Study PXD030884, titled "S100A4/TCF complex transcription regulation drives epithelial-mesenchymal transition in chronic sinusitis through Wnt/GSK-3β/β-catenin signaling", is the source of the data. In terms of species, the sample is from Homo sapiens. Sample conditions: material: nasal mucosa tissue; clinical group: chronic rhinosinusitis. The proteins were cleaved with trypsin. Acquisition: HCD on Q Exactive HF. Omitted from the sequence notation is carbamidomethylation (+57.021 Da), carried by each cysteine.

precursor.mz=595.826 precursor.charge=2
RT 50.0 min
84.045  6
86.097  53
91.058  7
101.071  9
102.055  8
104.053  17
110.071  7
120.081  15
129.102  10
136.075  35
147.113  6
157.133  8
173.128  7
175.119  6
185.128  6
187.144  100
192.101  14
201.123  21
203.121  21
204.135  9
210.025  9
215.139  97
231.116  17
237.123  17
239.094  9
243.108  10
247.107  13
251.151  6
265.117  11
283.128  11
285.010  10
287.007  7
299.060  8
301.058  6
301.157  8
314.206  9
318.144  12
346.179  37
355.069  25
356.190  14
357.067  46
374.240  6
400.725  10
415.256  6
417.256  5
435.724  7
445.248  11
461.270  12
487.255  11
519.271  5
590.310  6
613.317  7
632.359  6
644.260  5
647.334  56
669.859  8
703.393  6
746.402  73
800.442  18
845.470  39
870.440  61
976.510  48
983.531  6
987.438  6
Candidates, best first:
1. TLMVVGESGLGK: 99%
Modified residues: none
Formula: C51H91N13O17S
Intensity explained: 54%
Cleavages seen: 9 of 11
Precursor neutral mass: 1189.637 Da
Termini: one end was not made by the enzyme
Residues the ladder does not order: T1-L2, G9-L10
Peaks accounted for:
84.045 imm E-H2O
86.097 imm L/I
102.055 imm E
104.053 imm M
129.102 y1-H2O
147.113 y1
187.144 a2
203.121 int(MV-CO)
204.135 y2
215.139 b2
231.116 int(MV)
346.179 b3
374.240 y4
445.248 b4
461.270 y5
590.310 y6
647.334 y7
746.402 y8
845.470 y9
976.510 y10